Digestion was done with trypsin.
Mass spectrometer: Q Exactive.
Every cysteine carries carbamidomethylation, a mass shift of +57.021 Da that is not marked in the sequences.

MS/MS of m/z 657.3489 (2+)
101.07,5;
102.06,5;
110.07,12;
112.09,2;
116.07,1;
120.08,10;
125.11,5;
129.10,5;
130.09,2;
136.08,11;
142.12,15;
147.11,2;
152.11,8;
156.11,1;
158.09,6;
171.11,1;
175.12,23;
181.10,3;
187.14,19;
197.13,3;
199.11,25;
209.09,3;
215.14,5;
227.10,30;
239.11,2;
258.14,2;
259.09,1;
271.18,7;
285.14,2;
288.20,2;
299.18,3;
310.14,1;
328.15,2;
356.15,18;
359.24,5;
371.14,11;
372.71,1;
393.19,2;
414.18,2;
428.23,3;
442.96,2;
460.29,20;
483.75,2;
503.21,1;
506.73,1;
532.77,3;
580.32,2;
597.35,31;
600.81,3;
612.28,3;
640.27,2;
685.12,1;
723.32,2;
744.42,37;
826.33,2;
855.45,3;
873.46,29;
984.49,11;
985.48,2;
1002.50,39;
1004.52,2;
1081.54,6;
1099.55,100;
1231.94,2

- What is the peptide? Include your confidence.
  LTPEEFHTAIR 99%

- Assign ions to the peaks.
  175.12 -> y1+, 288.20 -> y2+, 359.24 -> y3+, 460.29 -> y4+, 597.35 -> y5+, 299.18 -> y5++, 744.42 -> y6+, 372.71 -> y6++, 873.46 -> y7+, 1002.50 -> y8+, 1099.55 -> y9+, 600.81 -> y10++, 215.14 -> b2+, 158.09 -> y1-NH3+, 271.18 -> y2-NH3+, 580.32 -> y5-NH3+, 855.45 -> y7-H2O+, 428.23 -> y7-H2O++, 984.49 -> y8-H2O+, 985.48 -> y8-NH3+, 1081.54 -> y9-H2O+, 197.13 -> b2-H2O+, 187.14 -> a2+, 171.11 -> TP-CO internal, 181.10 -> TP-H2O internal, 199.11 -> TP internal, 209.09 -> PE-H2O internal, 227.10 -> PE internal, 239.11 -> HT internal, 259.09 -> EE internal, 285.14 -> FH internal, 310.14 -> TPE-H2O internal, 328.15 -> TPE internal, 356.15 -> PEE internal, 414.18 -> EFH internal, 503.21 -> PEEF internal, 640.27 -> PEEFH internal, 102.06 -> Imm-E, 110.07 -> Imm-H, 112.09 -> Imm-R-NH3, 120.08 -> Imm-F